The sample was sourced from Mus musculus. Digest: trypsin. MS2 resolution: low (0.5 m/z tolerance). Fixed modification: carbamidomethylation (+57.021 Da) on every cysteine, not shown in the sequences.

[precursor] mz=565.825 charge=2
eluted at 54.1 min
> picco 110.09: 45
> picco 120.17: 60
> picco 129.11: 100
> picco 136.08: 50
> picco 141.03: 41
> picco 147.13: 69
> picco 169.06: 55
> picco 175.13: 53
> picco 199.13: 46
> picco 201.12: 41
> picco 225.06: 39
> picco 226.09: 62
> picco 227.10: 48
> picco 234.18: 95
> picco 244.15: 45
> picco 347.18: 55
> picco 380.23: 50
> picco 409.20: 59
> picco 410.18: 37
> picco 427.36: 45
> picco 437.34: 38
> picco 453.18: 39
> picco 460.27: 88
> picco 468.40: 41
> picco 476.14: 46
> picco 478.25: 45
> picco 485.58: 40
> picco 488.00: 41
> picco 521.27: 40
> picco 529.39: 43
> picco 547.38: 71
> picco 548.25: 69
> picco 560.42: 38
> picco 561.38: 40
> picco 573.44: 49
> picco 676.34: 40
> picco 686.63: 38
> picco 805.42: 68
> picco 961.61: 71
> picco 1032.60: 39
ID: ENNSLLLLSK (high)
Modifications: none; Theoretical neutral mass: 1129.6343 Da; Bond coverage: 7 of 9; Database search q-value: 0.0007; Protein: Biorientation of chromosomes in cell division protein 1-like 1 (Bod1l, E9Q6J5); Location: 294-303; Precursor neutral mass: 1129.635 Da; Stretches of unproven order: E1-N2, N3-S4
Peak assignments: {"y1": 147.13, "y2": 234.18, "y3": 347.18, "y4": 460.27, "y5": 573.44, "y6": 686.63, "b2": 244.15, "y1-H2O": 129.11, "b2-H2O": 226.09}